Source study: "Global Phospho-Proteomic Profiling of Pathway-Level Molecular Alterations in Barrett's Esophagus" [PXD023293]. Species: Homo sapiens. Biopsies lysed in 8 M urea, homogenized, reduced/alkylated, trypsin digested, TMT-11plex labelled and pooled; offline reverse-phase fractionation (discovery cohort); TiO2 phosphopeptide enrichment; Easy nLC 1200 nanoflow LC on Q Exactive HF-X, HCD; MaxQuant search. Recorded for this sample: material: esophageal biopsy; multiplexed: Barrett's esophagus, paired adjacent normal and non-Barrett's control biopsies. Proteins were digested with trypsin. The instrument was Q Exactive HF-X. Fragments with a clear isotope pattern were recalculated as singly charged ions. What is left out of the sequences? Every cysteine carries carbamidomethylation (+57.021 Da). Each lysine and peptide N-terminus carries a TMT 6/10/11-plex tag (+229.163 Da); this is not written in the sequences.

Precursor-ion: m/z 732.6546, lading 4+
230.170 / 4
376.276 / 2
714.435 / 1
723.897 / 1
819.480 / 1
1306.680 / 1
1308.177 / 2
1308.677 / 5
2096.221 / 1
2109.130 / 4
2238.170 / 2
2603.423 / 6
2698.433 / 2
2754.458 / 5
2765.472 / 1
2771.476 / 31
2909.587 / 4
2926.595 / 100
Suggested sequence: SEEEQSSSSVKKDETNVK
Estimated confidence: weak
Measured neutral mass: 2926.589 Da
Peak labels:
230.17  cleaved tag
376.28  y1
819.48  y5
2096.22  y13
2109.13  b13
2238.17  b14